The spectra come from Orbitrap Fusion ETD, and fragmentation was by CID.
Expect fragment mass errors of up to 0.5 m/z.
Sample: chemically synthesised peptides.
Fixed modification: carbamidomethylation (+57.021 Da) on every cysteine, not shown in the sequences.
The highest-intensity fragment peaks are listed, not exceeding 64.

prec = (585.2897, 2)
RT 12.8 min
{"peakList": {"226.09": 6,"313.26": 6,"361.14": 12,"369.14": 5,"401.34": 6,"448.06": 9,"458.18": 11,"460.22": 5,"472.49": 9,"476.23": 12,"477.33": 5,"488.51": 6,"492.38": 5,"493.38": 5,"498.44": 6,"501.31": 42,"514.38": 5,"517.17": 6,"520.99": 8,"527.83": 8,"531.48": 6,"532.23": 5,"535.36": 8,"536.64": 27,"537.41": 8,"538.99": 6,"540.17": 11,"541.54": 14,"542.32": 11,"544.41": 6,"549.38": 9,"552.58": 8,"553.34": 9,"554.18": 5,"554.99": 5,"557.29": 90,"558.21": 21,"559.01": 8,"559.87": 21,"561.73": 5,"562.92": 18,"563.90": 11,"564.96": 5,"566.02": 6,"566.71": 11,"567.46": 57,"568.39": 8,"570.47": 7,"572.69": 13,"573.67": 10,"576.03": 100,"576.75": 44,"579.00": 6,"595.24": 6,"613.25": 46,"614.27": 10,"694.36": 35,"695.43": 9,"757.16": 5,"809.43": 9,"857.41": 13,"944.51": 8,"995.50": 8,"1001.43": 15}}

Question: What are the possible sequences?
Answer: {"PAGSYHPVGER": "99%"}

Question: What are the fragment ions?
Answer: 226.09 b3+, 313.26 b4+, 361.14 y3+, 458.18 b5-H2O+, 460.22 y4+, 476.23 b5+, 477.33 b5+ iso1, 501.31 y9++, 557.29 y5+, 558.21 y5+ iso1, 576.03 precursor-H2O++, 595.24 b6-H2O+, 613.25 b6+, 614.27 b6+ iso1, 694.36 y6+, 695.43 y6+ iso1, 809.43 b8+, 857.41 y7+, 944.51 y8+, 995.50 b10+, 1001.43 y9+